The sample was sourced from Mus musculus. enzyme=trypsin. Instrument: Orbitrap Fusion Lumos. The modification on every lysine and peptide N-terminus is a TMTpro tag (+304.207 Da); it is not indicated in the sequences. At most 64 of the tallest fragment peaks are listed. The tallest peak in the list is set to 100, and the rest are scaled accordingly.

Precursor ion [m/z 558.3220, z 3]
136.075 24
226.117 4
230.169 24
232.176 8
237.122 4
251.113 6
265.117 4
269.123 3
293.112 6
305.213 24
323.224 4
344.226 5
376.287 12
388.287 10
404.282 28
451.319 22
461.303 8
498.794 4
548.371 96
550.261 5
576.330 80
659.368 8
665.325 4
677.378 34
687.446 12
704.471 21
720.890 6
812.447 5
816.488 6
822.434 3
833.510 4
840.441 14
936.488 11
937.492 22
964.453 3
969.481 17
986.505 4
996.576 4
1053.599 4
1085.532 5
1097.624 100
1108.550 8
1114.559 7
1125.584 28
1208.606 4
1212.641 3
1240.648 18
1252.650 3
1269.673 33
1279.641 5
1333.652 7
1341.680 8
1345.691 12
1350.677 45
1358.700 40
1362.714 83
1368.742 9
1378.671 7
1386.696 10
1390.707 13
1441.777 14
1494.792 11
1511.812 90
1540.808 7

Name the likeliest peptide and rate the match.
VGDTYERPK
Reliability: secure

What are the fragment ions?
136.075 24 immonium Y
226.117 4 none
230.169 24 none
232.176 8 none
237.122 4 internal TY-CO
251.113 6 none
265.117 4 internal TY
269.123 3 none
293.112 6 internal YE
305.213 24 whole tag
323.224 4 none
344.226 5 y3-NH3++
376.287 12 a1
388.287 10 none
404.282 28 b1
451.319 22 y1
461.303 8 b2
498.794 4 y5++
548.371 96 y2
550.261 5 internal TYER
576.330 80 b3
659.368 8 b4-H2O
665.325 4 none
677.378 34 b4
687.446 12 y3-NH3
704.471 21 y3
720.890 6 none
812.447 5 a5
816.488 6 y4-NH3
822.434 3 b5-H2O
833.510 4 y4
840.441 14 b5
936.488 11 none
937.492 22 none
964.453 3 none
969.481 17 b6
986.505 4 none
996.576 4 y5
1053.599 4 none
1085.532 5 none
1097.624 100 y6
1108.550 8 b7-NH3
1114.559 7 none
1125.584 28 b7
1208.606 4 none
1212.641 3 y7
1240.648 18 none
1252.650 3 y8-NH3
1269.673 33 y8
1279.641 5 none
1333.652 7 none
1341.680 8 none
1345.691 12 none
1350.677 45 none
1358.700 40 none
1362.714 83 none
1368.742 9 none
1378.671 7 none
1386.696 10 none
1390.707 13 none
1441.777 14 none
1494.792 11 none
1511.812 90 none
1540.808 7 none

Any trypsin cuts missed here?
Zero.

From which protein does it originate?
Fibronectin (Fn1, P11276), residues 109 to 117.

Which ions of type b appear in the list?
b1, b2, b3, b4, b5, b6 and b7.